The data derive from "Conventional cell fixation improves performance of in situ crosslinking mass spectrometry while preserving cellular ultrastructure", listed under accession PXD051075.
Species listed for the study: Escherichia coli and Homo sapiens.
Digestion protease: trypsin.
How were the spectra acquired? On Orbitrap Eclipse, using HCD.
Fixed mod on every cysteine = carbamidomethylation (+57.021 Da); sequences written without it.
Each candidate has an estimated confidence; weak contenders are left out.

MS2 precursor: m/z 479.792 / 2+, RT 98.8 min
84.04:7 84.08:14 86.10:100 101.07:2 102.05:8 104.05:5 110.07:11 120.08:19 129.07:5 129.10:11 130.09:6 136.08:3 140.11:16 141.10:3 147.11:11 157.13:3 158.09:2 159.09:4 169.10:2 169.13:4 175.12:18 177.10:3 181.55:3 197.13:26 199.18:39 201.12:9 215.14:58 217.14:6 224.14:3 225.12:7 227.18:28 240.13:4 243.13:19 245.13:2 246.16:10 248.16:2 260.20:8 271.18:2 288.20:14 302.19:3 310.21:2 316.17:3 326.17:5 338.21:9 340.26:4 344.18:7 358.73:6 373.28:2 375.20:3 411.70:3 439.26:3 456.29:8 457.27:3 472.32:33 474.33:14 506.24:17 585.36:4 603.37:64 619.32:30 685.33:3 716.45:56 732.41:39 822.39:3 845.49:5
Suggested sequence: ELLMK[Propionyl]LR (0.90)
Modified residues: propionylation on K5; Elemental formula: C43H79N11O11S; Calculated monoisotopic mass: 957.5681 Da; Intensity explained: 59%; Backbone bonds with an ion: 5 of 6; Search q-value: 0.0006; Protein match: Elongation factor Ts, mitochondrial (TSFM, P43897); Residues whose order the peaks leave open: E1-L2
Peak assignments:
- immonium E-H2O, 84.04
- immonium L/I, 86.10
- a1, 102.05
- immonium M, 104.05
- y1-NH3, 158.09
- y1, 175.12
- int. LL-CO, 199.18
- a2, 215.14
- int. LM-CO, 217.14
- b2-H2O, 225.12
- int. LL, 227.18
- b2, 243.13
- int. LM, 245.13
- y2-NH3, 271.18
- y2, 288.20
- y4²⁺, 302.19
- int. MK[Propionyl], 316.17
- b3-H2O, 338.21
- y5²⁺, 358.73
- y3, 472.32
- y4, 603.37
- y5, 716.45